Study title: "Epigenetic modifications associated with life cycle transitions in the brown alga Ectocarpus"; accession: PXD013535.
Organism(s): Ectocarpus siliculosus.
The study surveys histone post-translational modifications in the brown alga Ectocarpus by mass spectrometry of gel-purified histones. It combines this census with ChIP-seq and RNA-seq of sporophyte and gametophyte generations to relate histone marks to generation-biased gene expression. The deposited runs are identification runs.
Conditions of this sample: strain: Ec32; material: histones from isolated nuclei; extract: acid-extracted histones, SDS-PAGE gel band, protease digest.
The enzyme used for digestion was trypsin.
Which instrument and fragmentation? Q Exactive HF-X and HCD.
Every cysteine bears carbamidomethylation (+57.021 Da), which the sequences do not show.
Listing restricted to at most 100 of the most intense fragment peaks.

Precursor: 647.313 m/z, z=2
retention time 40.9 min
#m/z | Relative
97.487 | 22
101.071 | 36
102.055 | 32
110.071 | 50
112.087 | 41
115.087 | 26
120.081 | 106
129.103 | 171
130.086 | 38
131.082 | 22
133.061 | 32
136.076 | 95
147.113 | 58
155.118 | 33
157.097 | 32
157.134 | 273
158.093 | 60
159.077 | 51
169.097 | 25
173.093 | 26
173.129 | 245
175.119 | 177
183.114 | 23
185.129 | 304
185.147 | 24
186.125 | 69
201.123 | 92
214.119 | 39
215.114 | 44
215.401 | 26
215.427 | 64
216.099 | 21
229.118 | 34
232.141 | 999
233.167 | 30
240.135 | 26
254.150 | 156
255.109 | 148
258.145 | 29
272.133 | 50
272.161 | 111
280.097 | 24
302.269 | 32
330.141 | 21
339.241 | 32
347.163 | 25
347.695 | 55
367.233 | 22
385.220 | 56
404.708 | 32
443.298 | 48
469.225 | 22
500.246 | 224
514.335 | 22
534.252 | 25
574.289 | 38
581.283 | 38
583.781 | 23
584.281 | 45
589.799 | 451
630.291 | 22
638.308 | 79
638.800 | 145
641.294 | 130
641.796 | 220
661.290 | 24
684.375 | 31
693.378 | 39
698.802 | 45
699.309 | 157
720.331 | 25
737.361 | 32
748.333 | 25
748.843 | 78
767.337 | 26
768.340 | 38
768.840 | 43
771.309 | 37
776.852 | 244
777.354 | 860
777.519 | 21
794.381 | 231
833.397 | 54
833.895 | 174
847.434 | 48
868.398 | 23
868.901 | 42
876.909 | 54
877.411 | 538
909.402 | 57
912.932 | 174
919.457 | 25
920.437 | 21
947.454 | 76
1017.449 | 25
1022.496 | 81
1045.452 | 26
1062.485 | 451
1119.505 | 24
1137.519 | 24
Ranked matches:
1. DRLDGYNLDGR (prob. 0.99)
Molecular formula: C53H84N18O20; Share of listed intensity explained: 49%; Bonds covered: 9 of 10; Protein match: RRM domain-containing protein (Esi_0212_0057, D7FRC3); Residues: 92-102; Precursor neutral mass: 1292.611 Da; Stretches of unproven order: N7-L8
What each peak is:
| m/z | ion |
|---|---|
| 232.141 | y2 |
| 777.354 | y7-NH3 |
| 589.799 | y10++ |
| 1062.485 | b9 |
| 794.381 | y7 |
| 500.246 | b4 |
| 175.119 | y1 |
| 255.109 | b2-NH3 |
| 638.800 | prec-NH3++ |
| 136.076 | imm Y |
| 201.123 | internal LD-CO |
| 1022.496 | y9 |
| 638.308 | prec-H2O++ |
| 947.454 | b8 |
| 158.093 | y1-NH3 |
| 909.402 | y8 |
| 385.220 | b3 |
| 272.133 | b2 |
| 215.114 | y2-NH3 |
| 112.087 | imm R-NH3 |
| 581.283 | y10-NH3++ |
| 574.289 | y5 |
| 229.118 | internal LD |
| 737.361 | y6 |
| 1045.452 | b9-NH3 |
| 919.457 | a8 |
| 347.163 | y3 |
| 720.331 | b6 |
| 1119.505 | b10 |
| 330.141 | y3-NH3 |